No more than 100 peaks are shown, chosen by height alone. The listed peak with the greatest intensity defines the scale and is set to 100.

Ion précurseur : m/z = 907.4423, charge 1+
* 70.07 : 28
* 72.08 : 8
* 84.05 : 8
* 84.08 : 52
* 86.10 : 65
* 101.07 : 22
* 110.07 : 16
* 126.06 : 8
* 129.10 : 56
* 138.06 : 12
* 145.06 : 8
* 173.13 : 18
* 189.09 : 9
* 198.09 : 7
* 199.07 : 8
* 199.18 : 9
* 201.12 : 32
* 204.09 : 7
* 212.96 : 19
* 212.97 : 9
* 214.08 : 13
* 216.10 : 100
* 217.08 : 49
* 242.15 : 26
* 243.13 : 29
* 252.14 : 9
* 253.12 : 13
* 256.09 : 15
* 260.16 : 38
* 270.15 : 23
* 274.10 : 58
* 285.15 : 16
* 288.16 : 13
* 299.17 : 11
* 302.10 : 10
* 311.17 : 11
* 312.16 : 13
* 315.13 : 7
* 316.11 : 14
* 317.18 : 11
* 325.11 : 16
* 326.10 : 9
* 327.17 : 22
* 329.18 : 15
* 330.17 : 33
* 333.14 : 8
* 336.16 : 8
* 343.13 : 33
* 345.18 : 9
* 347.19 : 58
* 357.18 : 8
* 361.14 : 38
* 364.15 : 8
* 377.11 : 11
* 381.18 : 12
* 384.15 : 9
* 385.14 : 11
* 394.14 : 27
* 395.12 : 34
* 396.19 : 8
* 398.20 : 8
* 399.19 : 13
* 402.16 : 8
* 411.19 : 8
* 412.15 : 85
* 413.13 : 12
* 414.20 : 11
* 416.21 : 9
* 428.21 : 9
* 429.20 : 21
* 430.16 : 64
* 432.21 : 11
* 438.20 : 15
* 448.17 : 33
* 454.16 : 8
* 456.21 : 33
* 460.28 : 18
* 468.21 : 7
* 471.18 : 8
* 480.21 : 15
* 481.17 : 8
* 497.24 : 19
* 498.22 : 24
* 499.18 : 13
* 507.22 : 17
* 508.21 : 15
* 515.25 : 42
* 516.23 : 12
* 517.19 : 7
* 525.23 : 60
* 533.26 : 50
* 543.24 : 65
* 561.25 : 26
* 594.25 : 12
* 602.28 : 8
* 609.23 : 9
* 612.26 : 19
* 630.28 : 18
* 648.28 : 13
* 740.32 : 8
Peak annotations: 260.16 y2+ +QL; 347.19 y3+ +S; 460.28 y4+ +I; 217.08 b2+ +SE; 274.10 b3+ +G; 361.14 b4+ +S; 448.17 b5+ +S; 561.25 b6+ +I; 648.28 b7+ +S; 242.15 y2-H2O+; 329.18 y3-H2O+; 343.13 b4-H2O+; 430.16 b5-H2O+; 543.24 b6-H2O+; 630.28 b7-H2O+; 189.09 a2+; 333.14 a4+; 533.26 a6+; 270.15 int. SSI-H2O; 288.16 int. SSI; 345.18 int. GSSI; 416.21 int. SISQ; 84.05 imm E-H2O; 86.10 imm L/I; 101.07 imm Q
Candidates, best first:
1. SEGSSISQL - secure
Molecular formula: C36H62N10O17
Theoretical neutral mass: 906.4294 Da
Matched intensity: 37%
Bond coverage: 6 of 8
Protein match: Ribosomal RNA processing protein 1 homolog B (RRP1B, Q14684)
Location: 335-343
Protein's organism: Homo sapiens
Neutral mass: 906.435 Da
Residues whose order the peaks leave open: S1-E2, Q8-L9

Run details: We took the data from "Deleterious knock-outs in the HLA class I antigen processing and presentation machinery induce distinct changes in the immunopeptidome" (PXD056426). Taxonomy: Homo sapiens. Experimental condition: strain: HAP1; material: cultured cells; extract: HLA class I immunopeptides (W6/32 immunoprecipitation). Digestion protocol: none (no protease). Data were collected with HCD fragmentation on Q Exactive HF.